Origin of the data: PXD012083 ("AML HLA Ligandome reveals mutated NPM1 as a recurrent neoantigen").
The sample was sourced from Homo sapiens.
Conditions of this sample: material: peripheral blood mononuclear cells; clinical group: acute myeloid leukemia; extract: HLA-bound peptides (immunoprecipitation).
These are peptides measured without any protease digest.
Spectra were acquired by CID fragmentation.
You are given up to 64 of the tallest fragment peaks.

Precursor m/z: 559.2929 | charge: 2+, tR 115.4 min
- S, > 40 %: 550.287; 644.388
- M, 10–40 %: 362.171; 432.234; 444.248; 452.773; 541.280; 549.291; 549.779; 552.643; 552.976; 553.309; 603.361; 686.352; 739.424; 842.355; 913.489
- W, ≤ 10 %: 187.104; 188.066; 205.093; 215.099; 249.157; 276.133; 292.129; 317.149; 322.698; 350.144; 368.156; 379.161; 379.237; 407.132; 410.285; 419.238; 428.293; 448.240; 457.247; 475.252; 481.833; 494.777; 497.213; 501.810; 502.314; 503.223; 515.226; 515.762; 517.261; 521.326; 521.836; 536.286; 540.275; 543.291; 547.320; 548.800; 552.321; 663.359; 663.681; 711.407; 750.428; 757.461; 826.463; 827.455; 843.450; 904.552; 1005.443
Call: FQRPPISSW [99%]
Molecular formula: C53H76N14O13
Calculated monoisotopic mass: 1116.5716 Da
Mass error: -0.3 ppm
Bonds covered: 5 of 8
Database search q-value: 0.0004
Source protein: Zinc finger protein 589 (ZNF589, Q86UQ0)
Position in protein: 171-179
Protein's organism: Homo sapiens
Neutral mass: 1116.571 Da
Residues the ladder does not order: F1-Q2, P4-I6
Ions assigned: {"b2": 276.133, "y2": 292.129, "y3": 379.161, "b3": 432.234, "b8-H2O++": 448.240, "b8++": 457.247, "precursor-H2O++": 550.287, "y6": 686.352, "b6": 739.424, "b7": 826.463, "b8": 913.489}